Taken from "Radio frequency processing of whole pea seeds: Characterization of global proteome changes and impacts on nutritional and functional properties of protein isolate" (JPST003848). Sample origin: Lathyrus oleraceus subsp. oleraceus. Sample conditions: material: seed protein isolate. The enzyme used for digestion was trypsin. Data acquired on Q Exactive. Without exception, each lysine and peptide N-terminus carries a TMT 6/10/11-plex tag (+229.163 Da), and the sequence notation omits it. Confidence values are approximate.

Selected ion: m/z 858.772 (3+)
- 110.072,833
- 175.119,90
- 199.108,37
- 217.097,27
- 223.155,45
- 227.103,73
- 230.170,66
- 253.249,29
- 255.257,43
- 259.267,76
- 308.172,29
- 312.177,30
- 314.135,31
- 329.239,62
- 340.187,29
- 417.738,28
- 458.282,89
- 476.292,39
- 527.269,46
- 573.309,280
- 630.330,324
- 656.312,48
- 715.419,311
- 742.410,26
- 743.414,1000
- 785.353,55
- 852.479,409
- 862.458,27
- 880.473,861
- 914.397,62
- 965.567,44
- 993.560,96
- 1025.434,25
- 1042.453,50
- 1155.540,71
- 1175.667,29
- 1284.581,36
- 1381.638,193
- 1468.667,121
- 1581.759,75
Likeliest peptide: VEDGLHIISPELQEEEQSHR, confident, 99%
Formula: C107[13C]4H177N30[15N]O39
Theoretical neutral mass: 2573.2924 Da
Cleavages seen: 18 of 19
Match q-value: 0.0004
Residues the ladder does not order: Q17-S18
Fragment matches:
175.119 y1
312.177 y2
527.269 y4
656.312 y5
785.353 y6
914.397 y7
1042.453 y8
1155.540 y9
1284.581 y10
1381.638 y11
1468.667 y12
1581.759 y13
329.239 b1
458.282 b2
573.309 b3
630.330 b4
743.414 b5
880.473 b6
993.560 b7
1025.434 y8-NH3
862.458 b6-H2O
1175.667 b9-H2O
715.419 a5
852.479 a6
965.567 a7
199.108 PE-CO internal
227.103 PE internal
308.172 GLH internal
314.135 SPE internal
340.187 PEL internal
110.072 immonium H
230.170 tag ion